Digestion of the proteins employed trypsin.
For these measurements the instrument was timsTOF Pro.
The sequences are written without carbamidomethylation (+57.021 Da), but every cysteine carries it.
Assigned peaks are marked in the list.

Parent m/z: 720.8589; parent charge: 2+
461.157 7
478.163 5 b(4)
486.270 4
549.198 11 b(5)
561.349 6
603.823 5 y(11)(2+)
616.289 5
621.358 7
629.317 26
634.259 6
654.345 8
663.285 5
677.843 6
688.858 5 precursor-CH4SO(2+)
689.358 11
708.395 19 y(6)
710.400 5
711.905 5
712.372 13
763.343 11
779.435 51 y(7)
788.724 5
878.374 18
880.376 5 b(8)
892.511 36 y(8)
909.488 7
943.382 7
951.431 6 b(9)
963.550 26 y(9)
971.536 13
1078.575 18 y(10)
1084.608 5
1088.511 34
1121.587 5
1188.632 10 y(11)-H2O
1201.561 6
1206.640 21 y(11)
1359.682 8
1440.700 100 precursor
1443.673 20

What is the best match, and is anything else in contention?
SM[+15.9949]QDALAFATEIK
ID confidence: 99%

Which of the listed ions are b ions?
b4, b5, b8 and b9.

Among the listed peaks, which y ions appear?
y6, y7, y8, y9, y10 and y11.

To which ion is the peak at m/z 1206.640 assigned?
Peak m/z 1206.640 -> y(11): the last 11 residues (QDALAFATEIK), charge 1+.